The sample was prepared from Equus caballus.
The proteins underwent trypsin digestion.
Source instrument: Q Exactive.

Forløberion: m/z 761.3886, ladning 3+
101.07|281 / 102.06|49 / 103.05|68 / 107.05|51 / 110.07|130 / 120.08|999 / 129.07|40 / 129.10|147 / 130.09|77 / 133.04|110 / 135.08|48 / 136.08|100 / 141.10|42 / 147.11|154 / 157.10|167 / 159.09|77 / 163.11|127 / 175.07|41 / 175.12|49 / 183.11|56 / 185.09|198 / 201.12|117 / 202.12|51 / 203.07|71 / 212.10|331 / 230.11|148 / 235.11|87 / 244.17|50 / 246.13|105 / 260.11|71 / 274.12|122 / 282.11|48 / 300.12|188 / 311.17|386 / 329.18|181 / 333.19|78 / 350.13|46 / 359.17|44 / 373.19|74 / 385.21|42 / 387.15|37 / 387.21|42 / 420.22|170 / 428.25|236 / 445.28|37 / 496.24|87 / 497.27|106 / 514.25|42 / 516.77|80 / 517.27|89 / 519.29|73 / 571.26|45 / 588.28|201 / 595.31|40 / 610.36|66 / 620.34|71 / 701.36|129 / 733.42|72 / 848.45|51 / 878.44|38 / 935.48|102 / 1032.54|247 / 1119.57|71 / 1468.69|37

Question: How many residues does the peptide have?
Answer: Peptide length = 20 residues.

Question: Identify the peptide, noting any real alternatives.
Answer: (cam)-ATVVC(cam)LISDFSPSDLTVSWK (very likely, 90%)

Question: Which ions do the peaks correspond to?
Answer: a1 101.07 | Imm-F 120.08 | b1 129.07 | y1-H2O 129.10 | y1-NH3 130.09 | Imm-C(cam) 133.04 | y1 147.11 | int. SP-CO 157.10 | Imm-W 159.09 | int. SD-CO 175.07 | int. TV-H2O 183.11 | int. SP 185.09 | int. TV 201.12 | a2 202.12 | int. SD 203.07 | b2-H2O 212.10 | b2 230.11 | int. FS 235.11 | int. C(cam)L-CO 246.13 | int. VC(cam) 260.11 | int. C(cam)L 274.12 | int. PSD-H2O 282.11 | int. PSD 300.12 | b3-H2O 311.17 | b3 329.18 | y2 333.19 | int. SDF 350.13 | int. VVC(cam) 359.17 | int. VC(cam)L 373.19 | int. SPSD 387.15 | int. C(cam)LI 387.21 | y3 420.22 | b4 428.25 | int. PSDLT 514.25 | y9^2 516.77 | y9^2 iso1 517.27 | y4 519.29 | b5 588.28 | y5 620.34 | b6 701.36 | y6 733.42 | y7 848.45 | y8 935.48 | y9 1032.54 | y10 1119.57 | y13 1468.69

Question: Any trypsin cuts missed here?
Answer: Zero.

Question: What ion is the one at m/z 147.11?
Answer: Identity of m/z 147.11: y1 - the last residue (K), charge 1+.

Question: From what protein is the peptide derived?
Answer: Ig-like domain-containing protein (A0A3Q2I744), residues 96 to 115 (not unique: other genes encoding it, 3).